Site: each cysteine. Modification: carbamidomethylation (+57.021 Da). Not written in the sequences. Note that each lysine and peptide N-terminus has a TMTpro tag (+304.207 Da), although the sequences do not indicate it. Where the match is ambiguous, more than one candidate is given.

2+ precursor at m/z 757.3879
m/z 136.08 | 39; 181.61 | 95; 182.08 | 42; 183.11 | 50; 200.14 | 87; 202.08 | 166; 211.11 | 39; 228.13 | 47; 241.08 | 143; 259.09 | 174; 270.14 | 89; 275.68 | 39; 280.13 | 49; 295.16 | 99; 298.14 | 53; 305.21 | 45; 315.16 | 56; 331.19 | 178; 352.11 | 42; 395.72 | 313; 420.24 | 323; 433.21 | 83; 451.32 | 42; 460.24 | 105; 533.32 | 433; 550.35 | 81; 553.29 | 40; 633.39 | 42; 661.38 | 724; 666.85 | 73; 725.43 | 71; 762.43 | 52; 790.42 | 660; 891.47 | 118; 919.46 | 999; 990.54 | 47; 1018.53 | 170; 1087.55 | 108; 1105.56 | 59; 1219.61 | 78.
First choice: DLQEEVSNLY
Assignment confidence: 99%
PTMs: only the fixed ones
Molecular formula: C60[13C]7H105N13[15N]2O24
Monoisotopic mass: 1512.7632 Da
Mass error: -1.3 ppm
Explained intensity: 77%
Backbone bonds with an ion: 9 of 9
Taxon: Homo sapiens
Specificity: one end was not made by the enzyme
Order not shown by the fragments: none
Annotated peaks: 136.08 [Imm-Y], 182.08 [y1], 200.14 [NL-28 internal], 202.08 [SN internal], 228.13 [NL internal], 241.08 [EE-18 internal], 259.09 [EE internal], 295.16 [y2], 305.21 [cleaved tag], 315.16 [SNL internal], 420.24 [b1], 533.32 [b2], 633.39 [a3], 661.38 [b3], 762.43 [a4], 790.42 [b4], 891.47 [a5], 919.46 [b5], 990.54 [a6], 1018.53 [b6], 1087.55 [b7-18], 1105.56 [b7], 1219.61 [b8]

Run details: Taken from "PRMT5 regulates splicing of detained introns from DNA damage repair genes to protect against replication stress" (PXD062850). Origin (species): Homo sapiens. Recorded for this sample: material: Merkel cell carcinoma cells. Enzymatic digestion was performed using trypsin. The spectra come from Orbitrap Eclipse, and fragmentation was by HCD.